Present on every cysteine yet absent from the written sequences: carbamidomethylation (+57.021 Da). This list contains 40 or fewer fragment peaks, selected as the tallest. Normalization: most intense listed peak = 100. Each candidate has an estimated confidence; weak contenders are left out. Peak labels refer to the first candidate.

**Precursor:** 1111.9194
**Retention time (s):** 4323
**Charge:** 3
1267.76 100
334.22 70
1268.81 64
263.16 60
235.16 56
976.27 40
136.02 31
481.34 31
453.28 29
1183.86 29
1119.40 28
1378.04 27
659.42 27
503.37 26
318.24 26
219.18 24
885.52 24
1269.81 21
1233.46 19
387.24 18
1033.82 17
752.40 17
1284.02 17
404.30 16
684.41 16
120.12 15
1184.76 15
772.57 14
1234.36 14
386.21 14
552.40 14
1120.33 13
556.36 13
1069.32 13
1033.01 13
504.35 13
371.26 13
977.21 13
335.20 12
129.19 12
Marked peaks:
404.30: y3
503.37: y4
659.42: y6
772.57: y7
885.52: y8
1267.76: y12
976.27: y18^2
1033.01: y19^2
1119.40: y21^2
1183.86: y22^2
1233.46: y23^2
1284.02: y24^2
1378.04: y26^2
263.16: b2
334.22: b3
481.34: b4
129.19: y1-H2O
386.21: y3-H2O
235.16: a2
453.28: a4
552.40: a5
120.12: F immonium
136.02: Y immonium
1268.81: y12+i
Best candidate: YVAFVSTTVETANPESELKPGLDLLGVVQEK (confidence 99%)
Formula: C150H241N35O50
Theoretical neutral mass: 3332.7392 Da
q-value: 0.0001
Source protein: Rab GDP dissociation inhibitor (A0A913XNJ2)
Protein positions: 359-389

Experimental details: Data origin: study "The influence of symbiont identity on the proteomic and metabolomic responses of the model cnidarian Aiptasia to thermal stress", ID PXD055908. The sample was taken from Exaiptasia diaphana. Host fraction separated from symbionts by centrifugation, freeze-dried; proteins from metabolite-extraction pellet by filter-aided prep (SDC, reduction, alkylation, trypsin), C18 desalting; nanoLC C18 gradient, Orbitrap Fusion Lumos DDA top-20 HCD, ion-trap MS2. Sample conditions: material: host tissue fraction (symbionts removed). The protein sample was treated with trypsin for digestion. These are HCD spectra acquired on Orbitrap Fusion Lumos. Expect fragment mass errors of up to 0.5 m/z.